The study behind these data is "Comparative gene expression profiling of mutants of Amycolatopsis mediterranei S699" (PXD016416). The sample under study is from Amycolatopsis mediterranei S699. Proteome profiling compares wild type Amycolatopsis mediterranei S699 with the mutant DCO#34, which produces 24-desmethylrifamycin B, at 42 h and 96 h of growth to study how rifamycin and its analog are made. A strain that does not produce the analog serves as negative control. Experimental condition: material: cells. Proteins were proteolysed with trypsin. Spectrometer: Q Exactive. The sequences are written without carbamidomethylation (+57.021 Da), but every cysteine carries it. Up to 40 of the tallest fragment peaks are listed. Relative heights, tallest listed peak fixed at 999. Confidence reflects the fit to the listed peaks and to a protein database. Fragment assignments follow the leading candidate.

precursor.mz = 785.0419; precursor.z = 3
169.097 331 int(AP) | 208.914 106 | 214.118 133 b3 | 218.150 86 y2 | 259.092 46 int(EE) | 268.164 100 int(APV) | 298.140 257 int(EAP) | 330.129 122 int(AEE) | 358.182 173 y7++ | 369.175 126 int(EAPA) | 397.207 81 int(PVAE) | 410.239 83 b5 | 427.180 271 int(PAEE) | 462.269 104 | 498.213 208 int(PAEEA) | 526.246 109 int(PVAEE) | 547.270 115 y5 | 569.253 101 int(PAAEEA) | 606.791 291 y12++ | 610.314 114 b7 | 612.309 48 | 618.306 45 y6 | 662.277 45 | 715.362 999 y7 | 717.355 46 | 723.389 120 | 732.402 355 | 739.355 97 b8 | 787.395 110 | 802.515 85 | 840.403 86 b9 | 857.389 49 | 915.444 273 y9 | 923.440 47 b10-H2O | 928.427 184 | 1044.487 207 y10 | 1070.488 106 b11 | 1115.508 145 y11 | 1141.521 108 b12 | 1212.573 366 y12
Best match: AAAPVAEETTEAPAEEAPAAEEAK
Estimated confidence: secure, 99%
Formula: C99H157N25O41 | Calculated mass: 2352.0969 Da | Mass error: +3.0 ppm | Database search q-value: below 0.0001 | Species: Amycolatopsis mediterranei | Stretches of unproven order: P4-V5, A6-E7, T10-E11, E16-A17, A20-E22, A23-K24